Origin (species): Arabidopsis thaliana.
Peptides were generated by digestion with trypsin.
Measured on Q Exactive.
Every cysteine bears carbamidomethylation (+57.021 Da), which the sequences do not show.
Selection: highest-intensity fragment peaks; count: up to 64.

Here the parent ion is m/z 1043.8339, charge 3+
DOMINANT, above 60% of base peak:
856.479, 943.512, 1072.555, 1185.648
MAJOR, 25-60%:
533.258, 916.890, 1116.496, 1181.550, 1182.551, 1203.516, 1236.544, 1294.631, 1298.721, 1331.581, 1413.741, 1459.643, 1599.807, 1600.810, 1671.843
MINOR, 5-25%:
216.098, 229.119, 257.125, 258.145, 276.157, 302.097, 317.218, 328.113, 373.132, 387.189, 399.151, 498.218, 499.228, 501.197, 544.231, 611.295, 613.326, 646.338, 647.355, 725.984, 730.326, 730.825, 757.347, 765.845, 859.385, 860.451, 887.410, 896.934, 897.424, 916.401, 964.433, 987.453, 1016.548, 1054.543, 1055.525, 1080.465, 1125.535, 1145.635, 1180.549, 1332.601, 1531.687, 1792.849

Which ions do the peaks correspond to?
y2 at 276.157; y4 at 533.258; y5 at 646.338; y7 at 856.479; y8 at 943.512; y9 at 1072.555; y10 at 1185.648; y11 at 1298.721; y12 at 1413.741; y14 at 1599.807; b9 at 987.453; b10 at 1116.496; b11 at 1203.516; b12 at 1331.581; b13 at 1459.643; b13²⁺ at 730.326; b14²⁺ at 765.845; b17²⁺ at 916.401; y2-H2O at 258.145; y3-H2O at 387.189; y9-H2O at 1054.543; y9-NH3 at 1055.525; int. SQ at 216.098; int. DL at 229.119; int. QQ at 257.125; int. GED at 302.097; b13²⁺ iso1 at 730.825; y14 iso1 at 1600.810

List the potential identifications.
SAADQQRETESQQAGEDLLESPLLQEEK
Reliability: 0.99
Other possibilities: none

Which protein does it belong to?
V-type proton ATPase subunit a3 (VHA-a3, Q8W4S4), residues 154 to 181 (shared; other genes: 2).

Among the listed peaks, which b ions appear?
b9, b10, b11, b12, b13, b14 and b17.

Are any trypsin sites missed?
Count: 1. Location: after R7.

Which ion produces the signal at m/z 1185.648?
That's y10 at m/z 1185.648, in other words the last 10 residues (LESPLLQEEK), charge 1+.